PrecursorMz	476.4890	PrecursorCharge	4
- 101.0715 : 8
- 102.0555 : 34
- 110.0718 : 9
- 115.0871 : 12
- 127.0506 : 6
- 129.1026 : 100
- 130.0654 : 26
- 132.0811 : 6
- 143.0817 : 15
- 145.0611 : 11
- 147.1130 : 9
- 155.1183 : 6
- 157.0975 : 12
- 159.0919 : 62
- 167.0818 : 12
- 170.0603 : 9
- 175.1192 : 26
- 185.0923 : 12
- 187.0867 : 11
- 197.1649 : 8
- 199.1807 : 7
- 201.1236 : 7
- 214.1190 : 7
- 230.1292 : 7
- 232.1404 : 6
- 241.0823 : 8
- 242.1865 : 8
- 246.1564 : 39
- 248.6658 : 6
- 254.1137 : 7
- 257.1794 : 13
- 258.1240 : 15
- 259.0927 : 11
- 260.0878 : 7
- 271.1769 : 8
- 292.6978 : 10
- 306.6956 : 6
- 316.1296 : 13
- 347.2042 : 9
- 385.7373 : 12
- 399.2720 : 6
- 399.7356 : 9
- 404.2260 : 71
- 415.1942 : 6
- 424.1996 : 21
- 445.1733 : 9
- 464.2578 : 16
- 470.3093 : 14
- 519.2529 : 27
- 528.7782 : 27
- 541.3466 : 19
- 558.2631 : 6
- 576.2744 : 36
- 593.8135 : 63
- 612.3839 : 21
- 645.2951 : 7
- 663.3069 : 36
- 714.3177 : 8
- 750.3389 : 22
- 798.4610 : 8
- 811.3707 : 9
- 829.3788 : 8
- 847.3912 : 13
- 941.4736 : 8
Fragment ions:
- 175.1192: y1
- 246.1564: y2
- 347.2042: y3
- 404.2260: y4
- 519.2529: y5
- 576.2744: y6
- 663.3069: y7
- 750.3389: y8
- 847.3912: y9
- 424.1996: y9²⁺
- 129.1026: b2²⁺
- 399.2720: b4
- 470.3093: b5
- 541.3466: b6
- 271.1769: b6²⁺
- 612.3839: b7
- 306.6956: b7²⁺
- 798.4610: b8
- 399.7356: b8²⁺
- 464.2578: b9²⁺
- 528.7782: b10²⁺
- 558.2631: y6-H2O
- 645.2951: y7-H2O
- 415.1942: y9-H2O²⁺
- 115.0871: int(AA-CO)
- 127.0506: int(SG-H2O)
- 143.0817: int(AA)
- 145.0611: int(SG)
- 157.0975: int(PS-CO)
- 167.0818: int(PS-H2O)
- 185.0923: int(PS)
- 214.1190: int(AAA)
- 230.1292: int(AW-CO)
- 241.0823: int(EE-H2O)
- 258.1240: int(AW)
- 259.0927: int(EE)
- 260.0878: int(SGN(deam))
- 316.1296: int(WE)
- 445.1733: int(WEE)
- 102.0555: imm(E)
- 159.0919: imm(W)
Best match: KKAAAAAWEEPSSGN(deam)GTAR
Certainty: 0.99
Other possibilities: none
Chemical formula: C80H127N25O29 | Monoisotopic mass: 1901.9232 Da | Precursor error: +2.0 ppm | Explained intensity: 75% | From protein: Protein RCC2 (RCC2, Q9P258) | Protein's organism: Homo sapiens | Neutral mass: 1901.927 Da | Stretches of unproven order: none

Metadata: The biological source of the sample is Homo sapiens. Recorded for this sample: strain: K562; material: cytoplasmic fraction; extract: total protein; method: nanoLC-MS/MS Q Exactive Plus, data-dependent. The proteins had been digested by trypsin. The spectra were recorded with HCD fragmentation.